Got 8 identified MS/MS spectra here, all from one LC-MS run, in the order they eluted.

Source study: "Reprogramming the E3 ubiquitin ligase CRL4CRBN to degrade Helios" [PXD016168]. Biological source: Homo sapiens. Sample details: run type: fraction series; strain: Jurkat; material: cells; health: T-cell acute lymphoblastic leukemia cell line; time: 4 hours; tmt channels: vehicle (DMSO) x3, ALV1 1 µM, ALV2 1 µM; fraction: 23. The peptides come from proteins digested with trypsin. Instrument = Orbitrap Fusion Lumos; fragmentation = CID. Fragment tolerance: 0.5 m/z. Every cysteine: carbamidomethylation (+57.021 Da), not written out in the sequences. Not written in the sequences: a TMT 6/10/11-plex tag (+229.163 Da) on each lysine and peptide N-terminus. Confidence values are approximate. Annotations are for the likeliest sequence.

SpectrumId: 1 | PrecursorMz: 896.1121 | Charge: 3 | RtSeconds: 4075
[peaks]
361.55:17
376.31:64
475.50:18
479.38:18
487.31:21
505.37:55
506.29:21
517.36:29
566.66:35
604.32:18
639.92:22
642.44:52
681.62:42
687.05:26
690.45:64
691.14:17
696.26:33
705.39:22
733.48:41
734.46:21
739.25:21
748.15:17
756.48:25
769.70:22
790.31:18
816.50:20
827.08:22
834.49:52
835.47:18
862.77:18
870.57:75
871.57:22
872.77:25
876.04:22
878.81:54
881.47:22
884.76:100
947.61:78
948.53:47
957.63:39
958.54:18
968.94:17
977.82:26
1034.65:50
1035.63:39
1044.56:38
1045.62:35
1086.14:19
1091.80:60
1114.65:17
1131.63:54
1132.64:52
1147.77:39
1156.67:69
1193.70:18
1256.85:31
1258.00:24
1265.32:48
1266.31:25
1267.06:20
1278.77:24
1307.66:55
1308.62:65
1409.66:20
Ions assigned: 376.31 (y1 +K), 505.37 (y2 +E), 642.44 (y3 +H), 756.48 (y4 +N), 870.57 (y5 +N), 957.63 (y6 +S), 479.38 (y6^2+), 1044.56 (y7 +S), 1131.63 (y8 +S), 1278.77 (y9 +F), 639.92 (y9^2+), 690.45 (y10^2+ +T), 748.15 (y11^2+ +D), 827.08 (y13^2+ +GT), 977.82 (y16^2+ +TLS), 517.36 (b3 +SSI), 604.32 (b4 +S), 733.48 (b5 +E), 834.49 (b6 +T), 947.61 (b7 +L), 1034.65 (b8 +S), 1307.66 (b11 +GTD), 487.31 (y2-H2O), 1114.65 (y8-NH3), 816.50 (b6-H2O), 769.70 (b13-H2O^2+), 1091.80 (b19^2+ or b9), 506.29 (y2 13C), 734.46 (b5 13C), 835.47 (b6 13C), 871.57 (y5 13C), 948.53 (b7 13C), 958.54 (y6 13C), 1035.63 (b8 13C)
Assignment: SSISETLSGTDTFSSSNNHEK - 99%
Monoisotopic mass: 2685.3135 Da | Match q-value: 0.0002 | Species: Homo sapiens | Precursor neutral mass: 2685.314 Da

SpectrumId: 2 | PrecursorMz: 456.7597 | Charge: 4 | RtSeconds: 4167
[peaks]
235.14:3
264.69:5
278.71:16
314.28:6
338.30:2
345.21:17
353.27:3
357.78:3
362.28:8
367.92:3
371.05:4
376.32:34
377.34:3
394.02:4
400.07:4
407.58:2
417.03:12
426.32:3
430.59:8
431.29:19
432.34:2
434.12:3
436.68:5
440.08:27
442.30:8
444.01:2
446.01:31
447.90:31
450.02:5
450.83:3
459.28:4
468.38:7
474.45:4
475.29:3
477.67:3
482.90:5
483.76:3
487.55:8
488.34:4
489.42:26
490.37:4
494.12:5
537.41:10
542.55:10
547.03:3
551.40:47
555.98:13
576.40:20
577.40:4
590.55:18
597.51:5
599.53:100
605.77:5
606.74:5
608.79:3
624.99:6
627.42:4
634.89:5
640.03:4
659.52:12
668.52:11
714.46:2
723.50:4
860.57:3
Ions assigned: 376.32 (y1 +K), 489.42 (y2 +I), 576.40 (y3 +S), 723.50 (y4 +F), 362.28 (y4^2+), 860.57 (y5 +H), 487.55 (y6^2+ +L), 555.98 (y7^2+ +H), 599.53 (y8^2+ +S), 634.89 (y9^2+ +A), 345.21 (b1 +D), 459.28 (b2 +N), 278.71 (b3^2+ +P), 627.42 (b4 +A), 714.46 (b5 +S), 426.32 (b6^2+ +H), 551.40 (b8^2+ +LH), 668.52 (b10^2+ +FS), 446.01 (b10^3+), 590.55 (y8-H2O^2+), 542.55 (b8-H2O^2+), 659.52 (b10-H2O^2+), 431.29 (a2), 417.03 (b9^3+ or b6-H2O^2+), 377.34 (y1 13C), 490.37 (y2 13C), 577.40 (y3 13C)
Assignment: DNPASHLHFSIK - 99%
Monoisotopic mass: 1823.0096 Da | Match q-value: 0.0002 | Species: Homo sapiens | Precursor neutral mass: 1823.010 Da

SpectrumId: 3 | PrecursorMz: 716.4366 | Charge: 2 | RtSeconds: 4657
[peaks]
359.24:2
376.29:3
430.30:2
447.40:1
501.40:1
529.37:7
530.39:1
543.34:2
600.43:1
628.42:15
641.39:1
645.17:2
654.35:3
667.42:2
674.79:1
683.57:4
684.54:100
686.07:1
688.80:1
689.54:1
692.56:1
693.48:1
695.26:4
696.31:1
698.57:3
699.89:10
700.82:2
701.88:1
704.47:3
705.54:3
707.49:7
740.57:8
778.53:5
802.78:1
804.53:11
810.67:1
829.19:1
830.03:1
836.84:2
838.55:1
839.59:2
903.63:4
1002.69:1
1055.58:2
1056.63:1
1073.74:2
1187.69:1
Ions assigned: 376.29 (y1 +K), 804.53 (y5), 903.63 (y6 +V), 529.37 (b3 +EAV), 628.42 (b4 +V), 530.39 (b3 13C)
Assignment: EAVVPIM(+15.99)AK - 99%
Monoisotopic mass: 1430.8573 Da | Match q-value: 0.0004 | Species: Homo sapiens | Precursor neutral mass: 1430.859 Da

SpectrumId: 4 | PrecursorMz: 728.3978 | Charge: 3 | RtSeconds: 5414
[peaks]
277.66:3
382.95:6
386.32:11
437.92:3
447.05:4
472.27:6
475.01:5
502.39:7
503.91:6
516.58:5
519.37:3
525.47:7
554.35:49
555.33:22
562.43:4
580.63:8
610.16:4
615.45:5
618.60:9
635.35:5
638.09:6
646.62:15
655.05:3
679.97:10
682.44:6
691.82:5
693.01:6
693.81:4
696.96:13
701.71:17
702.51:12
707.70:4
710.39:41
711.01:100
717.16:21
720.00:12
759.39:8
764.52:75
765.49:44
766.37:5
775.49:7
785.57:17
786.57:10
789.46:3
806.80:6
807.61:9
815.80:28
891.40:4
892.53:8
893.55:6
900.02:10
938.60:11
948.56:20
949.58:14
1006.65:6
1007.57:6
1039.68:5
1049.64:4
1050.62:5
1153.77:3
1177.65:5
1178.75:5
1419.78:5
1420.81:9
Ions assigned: 386.32 (y4), 554.35 (y6 +PA), 764.52 (y8 +PL), 382.95 (y8^2+), 892.53 (y9 +Q), 447.05 (y9^2+), 1006.65 (y10 +N), 503.91 (y10^2+), 618.60 (y12^2+ +TQ), 502.39 (b3 +QGS), 615.45 (b4 +I), 785.57 (b6 +GL), 948.56 (b7 +Y), 1049.64 (b8 +T), 1177.65 (b9 +Q), 646.62 (b10^2+ +N), 1419.78 (b11 +Q), 710.39 (b11^2+), 815.80 (b13^2+ +PL), 580.63 (b9-H2O^2+), 701.71 (b11-H2O^2+), 555.33 (y6 13C), 765.49 (y8 13C), 786.57 (b6 13C), 949.58 (b7 13C)
Assignment: QGSIGLYTQNQPLPAGGPR - 99%
Monoisotopic mass: 2182.1698 Da | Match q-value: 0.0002 | Species: Homo sapiens | Precursor neutral mass: 2182.172 Da

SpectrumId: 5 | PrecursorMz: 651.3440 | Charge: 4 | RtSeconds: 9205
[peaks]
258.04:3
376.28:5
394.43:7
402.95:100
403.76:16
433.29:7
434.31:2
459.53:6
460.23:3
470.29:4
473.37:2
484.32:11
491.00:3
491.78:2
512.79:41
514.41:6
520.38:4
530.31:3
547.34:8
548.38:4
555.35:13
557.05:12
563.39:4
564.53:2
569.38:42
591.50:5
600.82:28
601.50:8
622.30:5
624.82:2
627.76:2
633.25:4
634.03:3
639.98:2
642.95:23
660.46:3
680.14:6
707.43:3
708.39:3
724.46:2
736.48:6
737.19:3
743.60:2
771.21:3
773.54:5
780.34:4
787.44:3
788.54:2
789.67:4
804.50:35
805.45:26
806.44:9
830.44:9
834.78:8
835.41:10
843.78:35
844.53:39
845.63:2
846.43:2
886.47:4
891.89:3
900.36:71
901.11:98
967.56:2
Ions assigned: 376.28 (y1 +K), 433.29 (y2 +G), 547.34 (y3 +N), 707.43 (y4 +C), 804.50 (y5 +P), 402.95 (y5^2+), 460.23 (b2 +VM), 660.46 (b4 +AE), 843.78 (b13^2+), 900.36 (b14^2+ +I), 834.78 (b13-H2O^2+ or b13-NH3^2+), 434.31 (y2 13C), 548.38 (y3 13C)
Assignment: VMAEANHFIDLSQIPCNGK - 99%
Monoisotopic mass: 2601.3449 Da | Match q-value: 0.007 | Species: Homo sapiens | Precursor neutral mass: 2601.347 Da

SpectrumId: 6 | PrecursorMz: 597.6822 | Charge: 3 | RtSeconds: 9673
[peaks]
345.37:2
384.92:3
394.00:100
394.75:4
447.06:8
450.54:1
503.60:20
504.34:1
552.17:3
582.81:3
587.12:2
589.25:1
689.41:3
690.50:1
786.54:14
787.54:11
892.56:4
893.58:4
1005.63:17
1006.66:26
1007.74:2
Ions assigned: 689.41 (y4), 345.37 (y4^2+), 786.54 (y5 +P), 394.00 (y5^2+), 892.56 (b6), 447.06 (b6^2+), 1005.63 (b7 +L), 503.60 (b7^2+), 552.17 (b8^2+ +P), 690.50 (y4 13C)
Assignment: TFVSDLLPPTDK - 90%
Monoisotopic mass: 1790.0231 Da | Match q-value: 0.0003 | Species: Homo sapiens | Precursor neutral mass: 1790.025 Da

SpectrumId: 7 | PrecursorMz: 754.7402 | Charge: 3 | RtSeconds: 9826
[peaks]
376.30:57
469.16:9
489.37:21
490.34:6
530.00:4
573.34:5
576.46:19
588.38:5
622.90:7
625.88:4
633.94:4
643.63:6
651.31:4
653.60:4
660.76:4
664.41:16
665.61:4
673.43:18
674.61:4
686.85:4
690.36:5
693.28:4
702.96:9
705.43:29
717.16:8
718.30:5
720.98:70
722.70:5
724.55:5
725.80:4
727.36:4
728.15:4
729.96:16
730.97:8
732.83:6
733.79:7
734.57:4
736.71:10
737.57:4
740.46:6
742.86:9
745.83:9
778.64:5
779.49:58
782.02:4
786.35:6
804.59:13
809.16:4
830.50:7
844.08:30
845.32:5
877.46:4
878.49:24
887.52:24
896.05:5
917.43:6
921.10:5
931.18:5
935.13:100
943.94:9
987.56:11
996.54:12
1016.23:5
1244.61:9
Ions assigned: 376.30 (y1 +K), 489.37 (y2 +L), 576.46 (y3 +S), 705.43 (y4 +E), 804.59 (y5 +V), 573.34 (b9^2+), 1244.61 (b10 +V), 622.90 (b10^2+), 673.43 (b11^2+ +T), 729.96 (b12^2+ +L), 779.49 (b13^2+ +V), 844.08 (b14^2+ +E), 887.52 (b15^2+ +S), 664.41 (b11-H2O^2+), 720.98 (b12-H2O^2+), 878.49 (b15-H2O^2+), 935.13 (b16-H2O^2+), 943.94 (b16^2+ or y16-H2O^2+)
Assignment: QCPGSGEEAVTLVESLK - 90%
Monoisotopic mass: 2261.1979 Da | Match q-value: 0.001 | Species: Homo sapiens | Precursor neutral mass: 2261.199 Da

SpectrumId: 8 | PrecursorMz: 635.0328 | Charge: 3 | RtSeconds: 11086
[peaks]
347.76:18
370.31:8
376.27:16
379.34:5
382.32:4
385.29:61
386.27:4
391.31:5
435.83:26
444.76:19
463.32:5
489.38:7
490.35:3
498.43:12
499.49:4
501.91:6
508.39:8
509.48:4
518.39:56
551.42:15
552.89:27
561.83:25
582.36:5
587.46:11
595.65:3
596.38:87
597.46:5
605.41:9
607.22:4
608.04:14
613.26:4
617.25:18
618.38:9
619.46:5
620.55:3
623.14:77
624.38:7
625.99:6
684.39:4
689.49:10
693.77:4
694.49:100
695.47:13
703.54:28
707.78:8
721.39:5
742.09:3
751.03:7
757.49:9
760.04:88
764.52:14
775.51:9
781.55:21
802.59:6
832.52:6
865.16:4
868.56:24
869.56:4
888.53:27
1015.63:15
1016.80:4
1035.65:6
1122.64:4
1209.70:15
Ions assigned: 385.29 (y3 +PIR), 498.43 (y4 +I), 694.49 (y6 +PV), 347.76 (y6^2+), 781.55 (y7 +S), 391.31 (y7^2+), 868.56 (y8 +S), 1015.63 (y9 +F), 508.39 (y9^2+), 775.51 (b6), 888.53 (b7 +L), 444.76 (b7^2+), 1035.65 (b8 +F), 518.39 (b8^2+), 1122.64 (b9 +S), 561.83 (b9^2+), 1209.70 (b10 +S), 605.41 (b10^2+), 703.54 (b12^2+ +PV), 760.04 (b13^2+ +I), 865.16 (b15^2+ +PI), 764.52 (y7-NH3), 552.89 (b9-H2O^2+), 596.38 (b10-H2O^2+), 751.03 (b13-H2O^2+), 386.27 (y3 13C), 499.49 (y4 13C), 695.47 (y6 13C), 869.56 (y8 13C), 1016.80 (y9 13C)
Assignment: SGLNSSLFSSPVIPIR - 99%
Monoisotopic mass: 1902.0778 Da | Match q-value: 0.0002 | Species: Homo sapiens | Precursor neutral mass: 1902.077 Da